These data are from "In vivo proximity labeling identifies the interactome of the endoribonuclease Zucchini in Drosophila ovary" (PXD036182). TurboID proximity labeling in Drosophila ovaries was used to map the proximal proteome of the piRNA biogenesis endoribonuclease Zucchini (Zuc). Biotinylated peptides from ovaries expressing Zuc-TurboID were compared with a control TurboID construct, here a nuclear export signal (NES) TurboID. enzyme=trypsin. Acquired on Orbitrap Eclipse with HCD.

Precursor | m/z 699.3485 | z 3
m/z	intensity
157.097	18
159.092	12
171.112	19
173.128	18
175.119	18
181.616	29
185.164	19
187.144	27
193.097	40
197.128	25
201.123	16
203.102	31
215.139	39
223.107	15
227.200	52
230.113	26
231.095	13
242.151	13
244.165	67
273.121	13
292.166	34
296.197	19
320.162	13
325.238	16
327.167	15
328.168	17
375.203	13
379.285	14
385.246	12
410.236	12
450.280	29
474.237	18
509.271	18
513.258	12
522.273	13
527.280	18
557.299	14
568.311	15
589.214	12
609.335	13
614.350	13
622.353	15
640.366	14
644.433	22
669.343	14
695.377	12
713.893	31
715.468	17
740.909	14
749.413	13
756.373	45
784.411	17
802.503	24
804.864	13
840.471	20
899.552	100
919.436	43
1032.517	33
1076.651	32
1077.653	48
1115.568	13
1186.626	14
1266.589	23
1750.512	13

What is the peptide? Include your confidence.
ITMLSQGVSM(ox)LYSFFMPK
Match confidence: confident, 99%

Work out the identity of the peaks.
| m/z | ion |
|---|---|
| 244.17 | y2 |
| 756.37 | y6 |
| 919.44 | y7 |
| 215.14 | b2 |
| 1032.52 | y8 |
| 187.14 | a2 |
| 197.13 | b2-H2O |
| 1266.59 | y10 |
| 328.17 | b3-H2O |
| 669.34 | y5 |
| 273.12 | internal SQG |
| 375.20 | y3 |
| 522.27 | y4 |

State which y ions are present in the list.
y2, y3, y4, y5, y6, y7, y8 and y10.